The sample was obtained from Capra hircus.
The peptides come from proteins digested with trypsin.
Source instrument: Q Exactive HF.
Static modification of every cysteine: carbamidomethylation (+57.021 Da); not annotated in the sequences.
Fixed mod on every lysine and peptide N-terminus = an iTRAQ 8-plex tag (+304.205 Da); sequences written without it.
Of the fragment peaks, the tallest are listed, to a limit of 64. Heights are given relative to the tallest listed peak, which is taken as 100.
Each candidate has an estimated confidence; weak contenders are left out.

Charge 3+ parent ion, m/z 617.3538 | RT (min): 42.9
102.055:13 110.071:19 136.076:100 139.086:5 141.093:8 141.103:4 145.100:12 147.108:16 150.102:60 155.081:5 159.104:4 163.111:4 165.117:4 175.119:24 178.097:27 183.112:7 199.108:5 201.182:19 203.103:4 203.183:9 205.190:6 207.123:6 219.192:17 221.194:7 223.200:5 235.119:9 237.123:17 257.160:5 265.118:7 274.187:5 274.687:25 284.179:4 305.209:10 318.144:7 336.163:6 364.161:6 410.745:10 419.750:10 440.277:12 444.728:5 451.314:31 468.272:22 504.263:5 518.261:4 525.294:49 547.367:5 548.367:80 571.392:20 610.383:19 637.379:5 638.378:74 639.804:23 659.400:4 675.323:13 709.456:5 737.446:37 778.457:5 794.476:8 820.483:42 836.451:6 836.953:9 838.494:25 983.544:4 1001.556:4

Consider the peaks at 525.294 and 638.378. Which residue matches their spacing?
Measured gap 113.084 versus residue mass 113.084: a match to leucine or isoleucine (L/I).

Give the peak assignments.
136.076 -> Y immonium, 548.367 -> y2, 638.378 -> b3, 525.294 -> b2, 820.483 -> b5-H2O, 737.446 -> b4, 451.314 -> y1, 838.494 -> b5, 274.687 -> y2(2+), 468.272 -> b1, 610.383 -> a3, 237.123 -> int. TY-CO, 102.055 -> E immonium, 440.277 -> a1, 305.209 -> whole tag, 265.118 -> int. TY, 778.457 -> y4, 1001.556 -> b6, 659.400 -> y3-H2O, 983.544 -> b6-H2O

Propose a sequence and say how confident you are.
#1 YGLVTYATEPK, 0.99

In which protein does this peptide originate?
Complement factor B (A0A8C2S4V6), residues 337 to 347 (not unique: other genes encoding it, 2).

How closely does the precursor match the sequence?
The expected m/z is 617.3555, making the error -2.8 ppm.

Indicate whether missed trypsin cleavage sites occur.
No missed sites.